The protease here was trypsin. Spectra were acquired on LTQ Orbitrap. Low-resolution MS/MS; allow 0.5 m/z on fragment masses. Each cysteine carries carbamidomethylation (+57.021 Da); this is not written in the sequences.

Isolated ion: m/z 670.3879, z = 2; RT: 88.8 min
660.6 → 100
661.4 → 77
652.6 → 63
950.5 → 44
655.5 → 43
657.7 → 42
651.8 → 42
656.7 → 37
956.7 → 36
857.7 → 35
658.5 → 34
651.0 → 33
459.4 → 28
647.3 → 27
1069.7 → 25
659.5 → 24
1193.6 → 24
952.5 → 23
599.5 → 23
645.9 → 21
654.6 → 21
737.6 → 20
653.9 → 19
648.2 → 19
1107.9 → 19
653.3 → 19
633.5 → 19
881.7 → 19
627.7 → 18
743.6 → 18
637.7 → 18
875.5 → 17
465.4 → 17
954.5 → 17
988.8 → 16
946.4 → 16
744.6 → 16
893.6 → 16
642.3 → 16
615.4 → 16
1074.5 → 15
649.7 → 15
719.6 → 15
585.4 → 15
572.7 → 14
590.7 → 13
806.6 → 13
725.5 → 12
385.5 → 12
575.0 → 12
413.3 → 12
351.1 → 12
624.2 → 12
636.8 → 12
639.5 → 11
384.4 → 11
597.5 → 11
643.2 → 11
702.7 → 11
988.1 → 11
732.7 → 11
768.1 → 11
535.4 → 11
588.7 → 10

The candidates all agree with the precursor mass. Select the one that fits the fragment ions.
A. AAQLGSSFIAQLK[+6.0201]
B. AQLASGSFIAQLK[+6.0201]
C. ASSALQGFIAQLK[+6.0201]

A (AAQLGSSFIAQLK[+6.0201]). Matched b and y ions: 11 for A, 8 for B and 6 for C.

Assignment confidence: 99%
Matched peaks:
b4 384.4
a5 413.3
y4 465.4
y10(2+) 535.4
y11(2+) 599.5
b7 615.4
y6 725.5
b9 875.5
b10 946.4
y9 956.7
y10 1069.7
b11 1074.5